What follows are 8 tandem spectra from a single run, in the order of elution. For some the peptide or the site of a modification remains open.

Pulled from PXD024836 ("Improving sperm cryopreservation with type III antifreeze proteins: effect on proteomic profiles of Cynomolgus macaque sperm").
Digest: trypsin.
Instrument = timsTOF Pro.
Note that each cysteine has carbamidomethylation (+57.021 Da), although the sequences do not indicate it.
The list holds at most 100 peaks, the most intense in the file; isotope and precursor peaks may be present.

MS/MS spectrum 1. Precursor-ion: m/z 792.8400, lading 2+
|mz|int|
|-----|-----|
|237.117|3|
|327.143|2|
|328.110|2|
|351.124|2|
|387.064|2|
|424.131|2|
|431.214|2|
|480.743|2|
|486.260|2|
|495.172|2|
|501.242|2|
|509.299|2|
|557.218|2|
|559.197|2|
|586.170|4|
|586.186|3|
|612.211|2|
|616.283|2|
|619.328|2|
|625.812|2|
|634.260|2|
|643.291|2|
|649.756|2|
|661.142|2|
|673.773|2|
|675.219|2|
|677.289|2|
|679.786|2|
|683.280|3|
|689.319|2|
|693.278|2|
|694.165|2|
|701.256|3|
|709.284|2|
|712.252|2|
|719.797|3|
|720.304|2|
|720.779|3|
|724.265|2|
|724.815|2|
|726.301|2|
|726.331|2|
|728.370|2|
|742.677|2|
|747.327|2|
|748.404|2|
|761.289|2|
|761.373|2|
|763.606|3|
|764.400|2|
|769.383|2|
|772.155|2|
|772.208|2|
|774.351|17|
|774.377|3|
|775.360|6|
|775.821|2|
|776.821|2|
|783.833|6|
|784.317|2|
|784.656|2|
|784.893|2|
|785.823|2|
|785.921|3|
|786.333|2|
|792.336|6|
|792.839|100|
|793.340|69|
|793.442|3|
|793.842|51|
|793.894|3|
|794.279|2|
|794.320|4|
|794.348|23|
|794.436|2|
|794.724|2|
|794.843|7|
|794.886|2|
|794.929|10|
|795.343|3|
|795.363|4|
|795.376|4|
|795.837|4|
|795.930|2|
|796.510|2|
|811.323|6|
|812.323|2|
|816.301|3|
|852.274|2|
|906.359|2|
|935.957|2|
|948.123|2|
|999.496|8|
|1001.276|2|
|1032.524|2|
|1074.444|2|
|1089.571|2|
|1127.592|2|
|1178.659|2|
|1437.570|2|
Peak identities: y5 at 677.289 | y6 at 774.351 | y8 at 999.496 | b4 at 586.186 | b6 at 811.323 | b11++ at 719.797 | precursor-H2O++ at 783.833 | precursor-NH3++ at 784.317 | precursor++ at 792.839 | b11++ iso1 at 720.304 | y6 iso1 at 775.360 | precursor++ iso1 at 793.340 | precursor++ iso2 at 793.842 | b6 iso1 at 812.323
Interpretation: HCCQPKPPCCIK - tentative

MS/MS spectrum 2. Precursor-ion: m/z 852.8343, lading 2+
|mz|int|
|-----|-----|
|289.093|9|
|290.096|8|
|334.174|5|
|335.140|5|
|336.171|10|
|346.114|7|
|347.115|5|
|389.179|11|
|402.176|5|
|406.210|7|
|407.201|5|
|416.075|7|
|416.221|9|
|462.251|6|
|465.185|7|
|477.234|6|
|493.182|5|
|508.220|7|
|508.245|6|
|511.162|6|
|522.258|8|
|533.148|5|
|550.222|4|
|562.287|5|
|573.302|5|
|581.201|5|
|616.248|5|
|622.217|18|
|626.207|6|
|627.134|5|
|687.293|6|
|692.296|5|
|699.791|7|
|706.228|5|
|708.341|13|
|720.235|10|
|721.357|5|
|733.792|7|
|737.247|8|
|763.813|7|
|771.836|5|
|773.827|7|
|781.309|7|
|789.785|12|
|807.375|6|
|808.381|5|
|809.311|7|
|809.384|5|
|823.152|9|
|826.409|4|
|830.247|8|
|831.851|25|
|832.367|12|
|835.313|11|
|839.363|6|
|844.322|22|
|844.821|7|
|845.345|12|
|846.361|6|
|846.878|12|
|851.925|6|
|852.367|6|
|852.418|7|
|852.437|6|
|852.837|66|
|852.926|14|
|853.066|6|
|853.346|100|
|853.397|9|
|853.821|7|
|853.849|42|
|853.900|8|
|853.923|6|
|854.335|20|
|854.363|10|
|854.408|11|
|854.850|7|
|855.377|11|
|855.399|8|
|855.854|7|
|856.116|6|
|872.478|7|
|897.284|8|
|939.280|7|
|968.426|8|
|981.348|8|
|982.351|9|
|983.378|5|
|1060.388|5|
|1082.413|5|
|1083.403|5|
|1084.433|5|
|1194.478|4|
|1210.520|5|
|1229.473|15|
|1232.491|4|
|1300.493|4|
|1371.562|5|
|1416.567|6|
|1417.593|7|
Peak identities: y7 at 721.357 | y9 at 968.426 | y13 at 1416.567 | b2 at 289.093 | b3 at 346.114 | b4 at 493.182 | b5 at 622.217 | b6 at 737.247 | b7 at 897.284 | y11-H2O at 1194.478 | y13-H2O++ at 699.791 | y14-H2O++ at 763.813 | a4 at 465.185 | precursor-NH3++ at 844.322 | precursor++ at 852.837 | precursor-NH3++ iso1 at 844.821 | precursor++ iso1 at 853.346 | precursor++ iso2 at 853.849
Interpretation: CQGFEDCSSIESSAK - tentative

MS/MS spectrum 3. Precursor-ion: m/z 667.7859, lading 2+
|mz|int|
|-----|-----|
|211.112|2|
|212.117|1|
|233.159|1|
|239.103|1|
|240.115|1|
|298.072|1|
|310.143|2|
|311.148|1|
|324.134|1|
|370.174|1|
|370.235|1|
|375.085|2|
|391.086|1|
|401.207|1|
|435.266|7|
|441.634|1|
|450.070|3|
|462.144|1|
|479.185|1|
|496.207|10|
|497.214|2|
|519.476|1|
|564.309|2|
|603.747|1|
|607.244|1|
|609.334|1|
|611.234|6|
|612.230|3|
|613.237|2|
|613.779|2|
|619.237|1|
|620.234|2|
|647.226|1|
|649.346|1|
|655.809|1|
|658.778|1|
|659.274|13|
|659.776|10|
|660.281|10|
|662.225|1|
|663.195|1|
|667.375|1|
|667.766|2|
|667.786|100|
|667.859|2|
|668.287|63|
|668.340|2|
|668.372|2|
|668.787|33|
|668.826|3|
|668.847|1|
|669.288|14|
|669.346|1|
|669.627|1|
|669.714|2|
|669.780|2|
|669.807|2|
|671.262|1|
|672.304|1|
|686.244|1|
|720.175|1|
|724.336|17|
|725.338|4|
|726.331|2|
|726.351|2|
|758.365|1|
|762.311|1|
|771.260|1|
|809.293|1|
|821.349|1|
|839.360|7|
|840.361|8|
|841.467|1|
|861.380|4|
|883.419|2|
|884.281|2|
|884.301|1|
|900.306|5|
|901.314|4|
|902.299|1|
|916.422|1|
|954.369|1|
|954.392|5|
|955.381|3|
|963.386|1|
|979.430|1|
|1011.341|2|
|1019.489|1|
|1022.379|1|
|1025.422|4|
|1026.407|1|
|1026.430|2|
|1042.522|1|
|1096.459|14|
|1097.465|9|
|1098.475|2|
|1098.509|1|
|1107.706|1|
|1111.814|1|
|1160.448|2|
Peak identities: -
Interpretation: not identified

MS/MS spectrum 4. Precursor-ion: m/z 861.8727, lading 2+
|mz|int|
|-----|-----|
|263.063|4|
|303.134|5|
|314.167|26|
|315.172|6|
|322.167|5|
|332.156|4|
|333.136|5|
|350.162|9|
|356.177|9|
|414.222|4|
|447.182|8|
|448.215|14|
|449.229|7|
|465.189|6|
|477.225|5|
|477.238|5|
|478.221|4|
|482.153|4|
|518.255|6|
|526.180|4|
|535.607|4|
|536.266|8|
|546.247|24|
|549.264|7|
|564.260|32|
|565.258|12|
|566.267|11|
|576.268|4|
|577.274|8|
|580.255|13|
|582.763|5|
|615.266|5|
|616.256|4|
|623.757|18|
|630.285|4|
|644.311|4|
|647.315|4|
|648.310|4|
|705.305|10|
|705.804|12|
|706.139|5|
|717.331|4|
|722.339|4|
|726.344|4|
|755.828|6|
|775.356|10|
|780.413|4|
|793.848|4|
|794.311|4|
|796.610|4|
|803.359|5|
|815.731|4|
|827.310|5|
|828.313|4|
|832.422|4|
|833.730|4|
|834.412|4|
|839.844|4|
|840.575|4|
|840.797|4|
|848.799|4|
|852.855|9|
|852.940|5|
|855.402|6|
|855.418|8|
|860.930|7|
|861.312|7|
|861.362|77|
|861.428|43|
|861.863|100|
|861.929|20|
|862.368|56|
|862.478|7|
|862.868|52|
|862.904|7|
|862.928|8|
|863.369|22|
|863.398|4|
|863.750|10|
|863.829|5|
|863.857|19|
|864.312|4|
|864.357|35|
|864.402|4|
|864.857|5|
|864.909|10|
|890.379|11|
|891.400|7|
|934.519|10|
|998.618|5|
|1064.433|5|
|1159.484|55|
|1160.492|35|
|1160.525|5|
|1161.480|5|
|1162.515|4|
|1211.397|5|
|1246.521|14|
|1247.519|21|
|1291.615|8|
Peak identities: y3 at 448.215 | y4 at 576.268 | y5 at 647.315 | y6 at 775.356 | y7 at 890.379 | y10 at 1159.484 | y10++ at 580.255 | y11 at 1246.521 | y11++ at 623.757 | y12++ at 705.305 | b3 at 314.167 | b4 at 477.238 | b5 at 564.260 | y5-NH3 at 630.285 | y11-NH3++ at 615.266 | y14-H2O++ at 803.359 | b5-H2O at 546.247 | a5 at 536.266 | precursor-H2O++ at 852.855 | b3 iso1 at 315.172 | y12++ iso1 at 705.804 | y10 iso1 at 1160.492 | y11 iso1 at 1247.519
Interpretation: VDVYSPGDN(deam)QAQDWK - fair

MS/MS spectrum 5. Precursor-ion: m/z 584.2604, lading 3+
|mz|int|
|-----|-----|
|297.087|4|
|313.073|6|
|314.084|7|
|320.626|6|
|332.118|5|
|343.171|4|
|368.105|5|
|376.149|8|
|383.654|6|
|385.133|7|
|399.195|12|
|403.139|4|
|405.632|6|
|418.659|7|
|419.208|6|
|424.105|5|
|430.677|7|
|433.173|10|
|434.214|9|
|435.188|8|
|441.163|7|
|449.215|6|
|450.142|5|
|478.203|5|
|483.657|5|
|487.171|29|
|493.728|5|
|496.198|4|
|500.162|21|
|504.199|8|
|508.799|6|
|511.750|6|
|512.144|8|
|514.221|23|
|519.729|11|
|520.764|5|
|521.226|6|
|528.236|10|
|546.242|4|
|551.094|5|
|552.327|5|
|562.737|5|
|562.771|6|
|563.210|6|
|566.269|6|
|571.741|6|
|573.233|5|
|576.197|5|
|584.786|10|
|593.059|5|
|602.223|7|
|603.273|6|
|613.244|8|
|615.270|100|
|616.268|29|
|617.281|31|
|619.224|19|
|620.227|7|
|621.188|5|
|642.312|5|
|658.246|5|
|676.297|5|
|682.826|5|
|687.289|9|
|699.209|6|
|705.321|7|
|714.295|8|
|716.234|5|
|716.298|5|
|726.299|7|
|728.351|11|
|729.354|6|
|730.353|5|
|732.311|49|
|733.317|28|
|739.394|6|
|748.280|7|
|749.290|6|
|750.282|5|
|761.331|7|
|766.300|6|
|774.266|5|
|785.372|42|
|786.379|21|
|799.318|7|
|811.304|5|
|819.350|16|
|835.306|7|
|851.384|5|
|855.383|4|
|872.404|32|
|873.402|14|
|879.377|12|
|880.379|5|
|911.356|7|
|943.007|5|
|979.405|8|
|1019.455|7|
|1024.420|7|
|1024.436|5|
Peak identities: y3 at 399.195 | y4 at 514.221 | y5 at 615.270 | y6 at 728.351 | y7 at 785.372 | y8 at 872.404 | y11++ at 603.273 | y15++ at 819.350 | b6 at 617.281 | b7 at 732.311 | b8 at 879.377 | y8-NH3 at 855.383 | b5-H2O at 528.236 | b7-H2O at 714.295 | a8 at 851.384 | y5 iso1 at 616.268 | y6 iso1 at 729.354 | y6 iso2 at 730.353 | b7 iso1 at 733.317 | y7 iso1 at 786.379 | y8 iso1 at 873.402 | b8 iso1 at 880.379
Interpretation: IFT(-h2o)SDADFSGITDDHK - speculative; alternatively IFTS(-h2o)DADFSGITDDHK - speculative; alternatively IFTSD(-h2o)ADFSGITDDHK - speculative

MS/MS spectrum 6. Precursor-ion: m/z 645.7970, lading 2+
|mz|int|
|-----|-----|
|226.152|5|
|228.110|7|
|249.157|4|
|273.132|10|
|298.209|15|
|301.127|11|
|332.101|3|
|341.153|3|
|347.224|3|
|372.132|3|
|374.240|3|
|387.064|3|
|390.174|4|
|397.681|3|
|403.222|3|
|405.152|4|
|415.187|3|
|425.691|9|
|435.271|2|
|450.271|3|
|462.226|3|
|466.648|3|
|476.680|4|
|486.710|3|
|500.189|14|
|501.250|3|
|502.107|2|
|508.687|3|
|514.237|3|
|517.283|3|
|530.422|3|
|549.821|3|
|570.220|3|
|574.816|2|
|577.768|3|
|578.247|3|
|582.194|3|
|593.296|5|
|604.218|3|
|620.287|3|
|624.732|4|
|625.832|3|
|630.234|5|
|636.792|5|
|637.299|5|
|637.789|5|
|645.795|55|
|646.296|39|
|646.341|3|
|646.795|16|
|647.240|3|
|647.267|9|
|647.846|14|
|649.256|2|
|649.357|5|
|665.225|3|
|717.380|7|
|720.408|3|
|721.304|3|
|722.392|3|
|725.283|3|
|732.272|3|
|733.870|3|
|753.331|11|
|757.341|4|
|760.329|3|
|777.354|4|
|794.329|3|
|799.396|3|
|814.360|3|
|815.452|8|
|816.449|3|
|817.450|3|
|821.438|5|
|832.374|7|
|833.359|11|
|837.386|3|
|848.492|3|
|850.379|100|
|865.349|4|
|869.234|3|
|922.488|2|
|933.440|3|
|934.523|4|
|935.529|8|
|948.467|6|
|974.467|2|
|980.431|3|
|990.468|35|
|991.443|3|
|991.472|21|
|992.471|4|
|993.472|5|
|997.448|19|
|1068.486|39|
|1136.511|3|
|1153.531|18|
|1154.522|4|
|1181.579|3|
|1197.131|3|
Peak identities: y6 at 777.354 | y8 at 933.440 | y9 at 990.468 | y10 at 1153.531 | b2 at 301.127 | b5 at 514.237 | y3-NH3 at 405.152 | y6-NH3 at 760.329 | y10-NH3 at 1136.511 | a2 at 273.132 | precursor-H2O++ at 636.792 | precursor++ at 645.795 | precursor-H2O++ iso1 at 637.299 | precursor++ iso1 at 646.296 | precursor++ iso2 at 646.795 | y9 iso1 at 991.472 | y9 iso2 at 992.471 | y9 iso3 at 993.472
Interpretation: HYGGVQNLCSR - fair

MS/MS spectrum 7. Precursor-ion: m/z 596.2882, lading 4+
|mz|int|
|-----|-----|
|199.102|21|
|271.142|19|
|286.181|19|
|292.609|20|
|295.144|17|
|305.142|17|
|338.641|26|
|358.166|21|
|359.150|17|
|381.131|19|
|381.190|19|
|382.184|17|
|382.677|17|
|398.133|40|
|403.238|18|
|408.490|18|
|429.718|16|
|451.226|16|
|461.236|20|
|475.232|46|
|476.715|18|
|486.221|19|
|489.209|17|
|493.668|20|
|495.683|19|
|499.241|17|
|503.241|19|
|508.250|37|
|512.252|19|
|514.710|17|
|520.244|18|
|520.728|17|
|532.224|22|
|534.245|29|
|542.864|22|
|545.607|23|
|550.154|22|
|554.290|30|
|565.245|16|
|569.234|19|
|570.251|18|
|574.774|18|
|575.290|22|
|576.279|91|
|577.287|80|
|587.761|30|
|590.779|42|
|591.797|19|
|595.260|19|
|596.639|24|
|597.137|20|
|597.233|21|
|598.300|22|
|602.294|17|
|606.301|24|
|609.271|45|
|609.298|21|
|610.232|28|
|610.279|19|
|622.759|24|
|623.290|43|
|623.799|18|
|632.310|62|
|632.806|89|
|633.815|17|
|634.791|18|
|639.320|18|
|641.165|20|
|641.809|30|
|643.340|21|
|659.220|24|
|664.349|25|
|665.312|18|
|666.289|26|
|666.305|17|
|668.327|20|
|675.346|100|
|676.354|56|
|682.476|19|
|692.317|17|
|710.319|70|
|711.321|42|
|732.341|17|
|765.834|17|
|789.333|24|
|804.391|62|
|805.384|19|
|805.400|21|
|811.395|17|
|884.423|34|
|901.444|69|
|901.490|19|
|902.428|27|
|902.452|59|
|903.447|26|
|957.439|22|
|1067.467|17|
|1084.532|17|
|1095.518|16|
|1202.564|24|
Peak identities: y3 at 475.232 | y4 at 576.279 | y5 at 675.346 | y6 at 804.391 | y7 at 901.444 | y7++ at 451.226 | y10 at 1202.564 | b5 at 609.271 | b5++ at 305.142 | b6 at 710.319 | b9++ at 534.245 | b10++ at 590.779 | y2-NH3 at 295.144 | y7-NH3 at 884.423 | b6-H2O at 692.317 | b11-H2O++ at 632.310 | b13-H2O++ at 732.341 | b19-H2O++ at 1095.518 | int(PPYLTA) at 643.340 | b5 iso1 at 610.279 | b11-H2O++ iso1 at 632.806 | y5 iso1 at 676.354 | b6 iso1 at 711.321 | y6 iso1 at 805.400 | y7 iso1 at 902.452
Interpretation: PPNYHTPPYLTAEPEVTYHR - firm
Elemental formula: C110H156N28O32
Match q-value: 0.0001

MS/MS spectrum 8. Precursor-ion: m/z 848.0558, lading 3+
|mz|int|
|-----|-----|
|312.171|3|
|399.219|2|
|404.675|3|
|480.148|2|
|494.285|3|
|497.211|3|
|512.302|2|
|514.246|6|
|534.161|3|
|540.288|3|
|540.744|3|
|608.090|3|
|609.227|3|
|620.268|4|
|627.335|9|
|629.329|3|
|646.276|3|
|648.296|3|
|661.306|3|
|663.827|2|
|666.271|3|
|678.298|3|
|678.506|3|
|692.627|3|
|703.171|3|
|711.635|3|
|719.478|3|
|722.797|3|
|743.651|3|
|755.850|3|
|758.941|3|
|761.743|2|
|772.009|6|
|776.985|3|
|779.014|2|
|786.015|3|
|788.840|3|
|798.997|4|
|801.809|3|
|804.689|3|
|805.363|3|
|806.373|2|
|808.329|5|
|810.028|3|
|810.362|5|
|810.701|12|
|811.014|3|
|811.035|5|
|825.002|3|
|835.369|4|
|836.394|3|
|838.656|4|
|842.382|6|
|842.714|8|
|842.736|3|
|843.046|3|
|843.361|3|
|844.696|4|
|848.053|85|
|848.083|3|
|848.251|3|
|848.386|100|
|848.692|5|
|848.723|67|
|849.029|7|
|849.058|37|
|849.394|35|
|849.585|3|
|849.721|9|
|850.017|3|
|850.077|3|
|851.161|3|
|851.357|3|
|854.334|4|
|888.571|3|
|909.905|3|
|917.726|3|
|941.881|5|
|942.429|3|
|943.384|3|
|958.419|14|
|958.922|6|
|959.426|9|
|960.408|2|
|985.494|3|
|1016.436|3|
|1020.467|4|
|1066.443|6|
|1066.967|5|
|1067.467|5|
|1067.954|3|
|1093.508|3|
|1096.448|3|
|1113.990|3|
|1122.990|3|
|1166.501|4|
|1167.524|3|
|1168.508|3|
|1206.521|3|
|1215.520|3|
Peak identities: y4 at 620.268 | y7 at 943.384 | y11++ at 722.797 | y14++ at 909.905 | y15++ at 958.419 | y17++ at 1066.443 | y18++ at 1122.990 | y19++ at 1166.501 | b5 at 512.302 | b6 at 627.335 | b9 at 985.494 | y6-H2O at 810.362 | y18-H2O++ at 1113.990 | y20-NH3++ at 1206.521 | b5-H2O at 494.285 | precursor-NH3+++ at 842.382 | precursor+++ at 848.053 | precursor-NH3+++ iso1 at 842.714 | precursor-NH3+++ iso2 at 843.046 | precursor+++ iso1 at 848.386 | precursor+++ iso2 at 848.723 | precursor+++ iso3 at 849.058 | y15++ iso1 at 958.922 | y15++ iso2 at 959.426
Interpretation: IPSITDPNFINNCLDAHNEW(ox)R - speculative